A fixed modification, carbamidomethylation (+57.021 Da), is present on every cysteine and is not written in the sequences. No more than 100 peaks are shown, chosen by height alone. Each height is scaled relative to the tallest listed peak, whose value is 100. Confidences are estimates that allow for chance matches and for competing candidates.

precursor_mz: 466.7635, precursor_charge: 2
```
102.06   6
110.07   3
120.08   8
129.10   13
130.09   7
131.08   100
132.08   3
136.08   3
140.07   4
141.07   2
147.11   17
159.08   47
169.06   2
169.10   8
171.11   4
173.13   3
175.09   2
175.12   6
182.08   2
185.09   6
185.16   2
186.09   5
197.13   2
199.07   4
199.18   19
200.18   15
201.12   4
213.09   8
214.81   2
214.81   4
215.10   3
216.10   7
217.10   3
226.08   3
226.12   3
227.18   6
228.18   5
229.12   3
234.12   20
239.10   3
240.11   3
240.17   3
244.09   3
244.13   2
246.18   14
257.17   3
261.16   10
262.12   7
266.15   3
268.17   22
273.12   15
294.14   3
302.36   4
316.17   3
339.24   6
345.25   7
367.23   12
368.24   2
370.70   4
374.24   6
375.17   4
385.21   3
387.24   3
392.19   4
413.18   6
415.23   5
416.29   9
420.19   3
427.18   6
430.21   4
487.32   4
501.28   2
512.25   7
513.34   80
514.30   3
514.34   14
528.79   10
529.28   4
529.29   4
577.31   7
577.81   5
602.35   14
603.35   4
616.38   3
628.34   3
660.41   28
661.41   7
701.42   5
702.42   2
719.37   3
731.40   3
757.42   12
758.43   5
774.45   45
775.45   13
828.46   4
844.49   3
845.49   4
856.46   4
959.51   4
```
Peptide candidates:
* SANFPAVVK (prob. 99%)
Modified residues: none
Formula: C43H69N11O12
Calculated mass: 931.5127 Da
Error: -0.3 ppm
Precursor neutral mass: 931.512 Da
Ion assignments:
mz,ion
131.08,a2
513.34,y5
159.08,b2
774.45,y7
660.41,y6
268.17,int PAV
234.12,int NF-CO
147.11,y1
273.12,b3
246.18,y2
514.34,y5 M+1
775.45,y7 M+1
129.10,y1-H2O
367.23,int PAVV
757.42,y7-NH3
416.29,y4
169.10,int PA
120.08,immonium F
345.25,y3
130.09,y1-NH3
661.41,y6 M+1
262.12,int NF
415.23,int FPAV
186.09,int AN
758.43,y7-NH3 M+1
171.11,int AV
845.49,y8
828.46,y8-NH3
430.21,int ANFP
392.19,a4
257.17,y5++
132.08,a2 M+1
420.19,b4
316.17,int FPA
368.24,int PAVV M+1
141.07,b2-H2O

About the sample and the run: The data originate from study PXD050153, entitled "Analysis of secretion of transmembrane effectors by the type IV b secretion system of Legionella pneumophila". Derived from Legionella pneumophila. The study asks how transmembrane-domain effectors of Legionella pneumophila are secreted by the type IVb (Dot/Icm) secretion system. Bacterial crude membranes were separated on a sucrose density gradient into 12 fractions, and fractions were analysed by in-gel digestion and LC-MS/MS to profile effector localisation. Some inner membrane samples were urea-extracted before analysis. The protein sample was treated with trypsin for digestion. Setup: Q Exactive, HCD.